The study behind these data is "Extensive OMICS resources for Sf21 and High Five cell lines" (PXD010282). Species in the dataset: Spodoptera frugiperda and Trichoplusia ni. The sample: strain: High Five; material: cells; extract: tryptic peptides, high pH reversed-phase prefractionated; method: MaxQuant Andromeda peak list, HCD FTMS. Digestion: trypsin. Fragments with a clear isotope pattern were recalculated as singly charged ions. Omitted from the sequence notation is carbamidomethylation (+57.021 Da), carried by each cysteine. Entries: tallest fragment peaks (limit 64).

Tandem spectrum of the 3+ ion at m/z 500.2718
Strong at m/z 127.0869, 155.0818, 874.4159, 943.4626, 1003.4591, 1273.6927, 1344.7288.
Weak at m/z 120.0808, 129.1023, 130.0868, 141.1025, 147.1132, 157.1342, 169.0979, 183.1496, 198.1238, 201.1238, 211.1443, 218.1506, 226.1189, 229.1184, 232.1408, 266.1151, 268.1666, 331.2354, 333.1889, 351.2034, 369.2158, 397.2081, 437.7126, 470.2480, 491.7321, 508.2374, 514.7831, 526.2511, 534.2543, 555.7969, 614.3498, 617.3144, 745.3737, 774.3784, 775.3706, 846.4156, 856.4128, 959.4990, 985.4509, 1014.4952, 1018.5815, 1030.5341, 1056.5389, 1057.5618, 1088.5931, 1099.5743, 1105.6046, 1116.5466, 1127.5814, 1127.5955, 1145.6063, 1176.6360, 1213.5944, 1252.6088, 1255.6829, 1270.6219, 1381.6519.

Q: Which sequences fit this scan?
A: GPAPASTFRPADLAK
Est. probability: 99%
Lower-ranked matches: none found

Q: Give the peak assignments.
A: 147.1132 = y(1); 218.1506 = y(2); 331.2354 = y(3); 614.3498 = y(6); 1105.6046 = y(10); 1176.6360 = y(11); 1273.6927 = y(12); 1344.7288 = y(13); 155.0818 = b(2); 226.1189 = b(3); 129.1023 = y(1)-H2O; 130.0868 = y(1)-NH3; 201.1238 = y(2)-NH3; 1255.6829 = y(12)-H2O; 127.0869 = a(2); 198.1238 = a(3); 141.1025 = internal-PA-CO; 169.0979 = internal-PA; 229.1184 = internal-DL; 397.2081 = internal-PADL; 120.0808 = Imm-F

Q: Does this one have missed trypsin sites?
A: No site was missed.

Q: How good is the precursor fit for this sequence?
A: Referenced to the computed m/z of 500.2719, the error is -0.3 ppm.